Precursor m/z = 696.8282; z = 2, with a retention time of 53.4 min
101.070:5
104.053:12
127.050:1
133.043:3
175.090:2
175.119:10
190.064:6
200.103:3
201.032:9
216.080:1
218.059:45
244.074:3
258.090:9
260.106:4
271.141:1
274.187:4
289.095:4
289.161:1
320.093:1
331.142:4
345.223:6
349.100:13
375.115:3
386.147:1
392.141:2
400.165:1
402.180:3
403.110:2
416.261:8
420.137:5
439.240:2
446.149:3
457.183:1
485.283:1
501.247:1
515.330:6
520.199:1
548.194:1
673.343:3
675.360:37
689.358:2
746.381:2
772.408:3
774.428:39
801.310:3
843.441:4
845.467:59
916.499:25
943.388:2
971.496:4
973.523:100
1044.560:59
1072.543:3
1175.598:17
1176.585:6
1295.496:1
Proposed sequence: GC(cam)MAGAAVC(cam)VAAVR
Assignment confidence: firm
PTMs: carbamidomethylation on C2 and carbamidomethylation on C9; Elemental formula: C55H97N19O17S3; Calculated monoisotopic mass: 1391.6472 Da; Precursor mass error: -3.8 ppm; Matched intensity: 85%; Cleavages seen: 12 of 13; Protein: Cytosol aminopeptidase (S-Lap5, Q8T4F1); Location: 330-343; Species: Drosophila melanogaster; Order taken from the database: G1-C2
Peak annotations:
104.05: imm. M
133.04: imm. C(cam)
175.12: y1
190.06: a2
200.10: internal AGA
218.06: b2
260.11: internal VC(cam)
271.14: internal AGAA
274.19: y2
331.14: internal AVC(cam)
345.22: y3
349.10: b3
392.14: a4
402.18: internal AAVC(cam)
416.26: y4
420.14: b4
515.33: y5
520.20: a6
548.19: b6
675.36: y6
774.43: y7
845.47: y8
916.50: y9
973.52: y10
1044.56: y11
1175.60: y12

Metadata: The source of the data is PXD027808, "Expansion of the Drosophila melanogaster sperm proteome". Biological source: Drosophila melanogaster. Sperm in LDS buffer with reducing agent, 1D SDS-PAGE, in-gel trypsin digestion; nano C18 EASY-spray column, 120 min acetonitrile gradient; Q Exactive, data-dependent Top 20 MS/MS. Sample details: strain: w1118; material: sperm from seminal vesicles; time: 7 days old; medium: cornmeal medium. The protein sample was treated with trypsin for digestion. The experiment used Q Exactive as its mass spectrometer.